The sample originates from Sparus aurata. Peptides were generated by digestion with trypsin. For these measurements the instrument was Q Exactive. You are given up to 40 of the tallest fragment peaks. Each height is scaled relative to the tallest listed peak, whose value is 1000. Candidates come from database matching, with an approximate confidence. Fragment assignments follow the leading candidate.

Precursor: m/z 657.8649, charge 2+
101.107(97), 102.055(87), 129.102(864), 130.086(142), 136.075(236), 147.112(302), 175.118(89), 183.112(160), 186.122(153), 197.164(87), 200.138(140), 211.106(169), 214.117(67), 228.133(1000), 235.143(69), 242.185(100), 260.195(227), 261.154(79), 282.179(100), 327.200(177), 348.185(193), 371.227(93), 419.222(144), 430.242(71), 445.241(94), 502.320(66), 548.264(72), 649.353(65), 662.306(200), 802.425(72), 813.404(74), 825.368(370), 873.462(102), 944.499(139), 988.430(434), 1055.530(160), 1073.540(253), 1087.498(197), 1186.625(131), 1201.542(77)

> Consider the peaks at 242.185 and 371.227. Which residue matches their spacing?
Delta = 129.042; match: glutamate (E) (residue mass 129.043).

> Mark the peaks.
147.11 y(1) | 260.20 y(2) | 502.32 y(4) | 802.43 y(7) | 873.46 y(8) | 944.50 y(9) | 1073.54 y(10) | 1186.63 y(11) | 242.19 b(2) | 371.23 b(3) | 813.40 b(8) | 1055.53 b(10) | 129.10 y(1)-18 | 130.09 y(1)-17 | 101.11 a(1) | 649.35 parent-17^2 | 102.06 imm E

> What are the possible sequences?
KLEAANGELELK (99%)
Further peaks fit a co-eluting peptide: INVYYNEASGGK, 2+, precursor 657.82. Ions: 228.13 b(2) | 261.15 y(3) | 327.20 b(3) | 348.19 y(4) | 419.22 y(5) | 548.26 y(6) | 662.31 y(7) | 825.37 y(8) | 988.43 y(9) | 1087.50 y(10) | 1201.54 y(11)